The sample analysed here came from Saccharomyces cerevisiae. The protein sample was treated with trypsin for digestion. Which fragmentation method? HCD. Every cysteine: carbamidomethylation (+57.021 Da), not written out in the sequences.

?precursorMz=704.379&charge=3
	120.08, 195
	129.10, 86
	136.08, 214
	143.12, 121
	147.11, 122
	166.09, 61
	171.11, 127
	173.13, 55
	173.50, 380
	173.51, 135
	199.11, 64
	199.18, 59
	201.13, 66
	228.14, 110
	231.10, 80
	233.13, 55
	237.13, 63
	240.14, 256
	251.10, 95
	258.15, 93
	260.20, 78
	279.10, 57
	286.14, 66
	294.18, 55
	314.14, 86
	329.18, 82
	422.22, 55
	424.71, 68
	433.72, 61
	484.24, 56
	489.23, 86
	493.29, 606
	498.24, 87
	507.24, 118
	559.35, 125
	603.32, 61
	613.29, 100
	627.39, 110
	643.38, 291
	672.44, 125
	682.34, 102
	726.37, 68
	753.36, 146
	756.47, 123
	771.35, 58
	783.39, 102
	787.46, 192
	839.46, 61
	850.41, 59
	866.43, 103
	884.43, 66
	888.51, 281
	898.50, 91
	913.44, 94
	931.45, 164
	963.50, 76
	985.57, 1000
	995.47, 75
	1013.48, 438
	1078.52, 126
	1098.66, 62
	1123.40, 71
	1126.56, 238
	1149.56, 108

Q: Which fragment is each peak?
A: y1 +K (147.11), y2 +L (260.20), y5 +GEL (559.35), y6 +L (672.44), y7 +D (787.46), y8 +T (888.51), y9 +P (985.57), y9++ (493.29), y10 +L (1098.66), b6 (682.34), b7 +T (783.39), b8 +T (884.43), b9 +E (1013.48), b9++ (507.24), b10 +L (1126.56), y1-H2O (129.10), b8-H2O (866.43), b8-H2O++ (433.72), b9-H2O (995.47), b9-H2O++ (498.24), a2 (233.13), internal GL-CO (143.12), internal GL (171.11), internal PT (199.11), internal TE (231.10), internal DLG (286.14), internal PTD (314.14), internal HNGL (422.22), internal PTDLG (484.24), internal PTDLGE (613.29), imm Y (136.08)

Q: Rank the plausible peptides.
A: YPHNGLTTELPTDLGELLK (0.99)